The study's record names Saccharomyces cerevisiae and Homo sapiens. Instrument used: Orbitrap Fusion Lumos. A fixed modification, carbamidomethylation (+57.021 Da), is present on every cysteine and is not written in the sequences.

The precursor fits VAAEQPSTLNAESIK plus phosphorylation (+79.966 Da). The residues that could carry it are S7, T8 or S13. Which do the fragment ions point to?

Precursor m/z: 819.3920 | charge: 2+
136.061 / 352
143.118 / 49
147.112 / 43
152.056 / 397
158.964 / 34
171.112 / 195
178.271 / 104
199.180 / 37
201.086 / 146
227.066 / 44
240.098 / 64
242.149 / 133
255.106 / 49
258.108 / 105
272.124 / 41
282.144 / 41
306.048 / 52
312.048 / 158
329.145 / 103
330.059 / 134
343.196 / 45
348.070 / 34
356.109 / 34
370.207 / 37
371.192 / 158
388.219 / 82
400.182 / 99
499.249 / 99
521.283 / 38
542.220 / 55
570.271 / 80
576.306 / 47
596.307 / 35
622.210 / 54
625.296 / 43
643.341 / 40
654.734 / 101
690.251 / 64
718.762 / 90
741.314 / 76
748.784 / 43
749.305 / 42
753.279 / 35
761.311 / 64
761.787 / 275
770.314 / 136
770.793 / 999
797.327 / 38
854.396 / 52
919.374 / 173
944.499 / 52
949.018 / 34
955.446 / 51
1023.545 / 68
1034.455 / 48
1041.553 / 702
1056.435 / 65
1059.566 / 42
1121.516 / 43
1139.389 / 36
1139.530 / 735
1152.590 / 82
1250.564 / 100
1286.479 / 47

ion(s): y6+ at 741.314 and y7+ at 854.396 | fits: S13 | does not fit: T8. y6+ at 741.314, y7+ at 854.396 and y8+ at 955.446 will fit S13 but will not fit S7. S13 bears the modification, and the peptide is VAAEQPSTLNAES[+79.9663]IK.

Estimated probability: 99%
Peak identities: y10+ 1139.530, y10-H3PO4+ 1041.553, b2+ 171.112, b4+ 371.192, b3+ 242.149, int AEQ 329.145, y11-NH3+ 1250.564, b5+ 499.249, int AAEQ 400.182, y10++ 570.271, y6+ 741.314, y7+ 854.396, y9-H3PO4+ 944.499, y8+ 955.446, a2+ 143.118, a4+ 343.196, y1+ 147.112, y11-H2O++ 625.296, y10-H2O+ 1121.516, int AAE 272.124, y6-H3PO4+ 643.341, y10-H3PO4++ 521.283, b6+ 596.307